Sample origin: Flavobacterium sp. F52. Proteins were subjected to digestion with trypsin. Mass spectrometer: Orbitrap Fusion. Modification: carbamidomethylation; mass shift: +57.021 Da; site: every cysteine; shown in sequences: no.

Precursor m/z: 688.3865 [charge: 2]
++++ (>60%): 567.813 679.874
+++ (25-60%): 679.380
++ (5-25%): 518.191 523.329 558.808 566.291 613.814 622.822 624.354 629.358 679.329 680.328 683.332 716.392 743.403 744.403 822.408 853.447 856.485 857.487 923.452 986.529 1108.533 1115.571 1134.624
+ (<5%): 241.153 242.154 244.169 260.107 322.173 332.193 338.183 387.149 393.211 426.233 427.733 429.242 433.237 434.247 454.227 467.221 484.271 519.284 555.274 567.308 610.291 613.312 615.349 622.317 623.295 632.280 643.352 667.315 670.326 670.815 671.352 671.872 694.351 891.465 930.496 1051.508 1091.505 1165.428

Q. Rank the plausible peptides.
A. QLPALHSTVGQPK
ID confidence: firm

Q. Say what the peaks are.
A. [(244.169, "y2"), (429.242, "y4"), (629.358, "y6"), (716.392, "y7"), (853.447, "y8"), (519.284, "y10(2+)"), (1134.624, "y11"), (567.813, "y11(2+)"), (624.354, "y12(2+)"), (242.154, "b2"), (523.329, "b5"), (558.808, "y11-18(2+)"), (615.349, "y12-18(2+)"), (322.173, "b3-17"), (393.211, "b4-17"), (643.352, "b6-17"), (930.496, "b9-17"), (986.529, "b10-18"), (1115.571, "b11-17"), (679.380, "precursor-18(2+)"), (679.874, "precursor-17(2+)"), (338.183, "internal LHS")]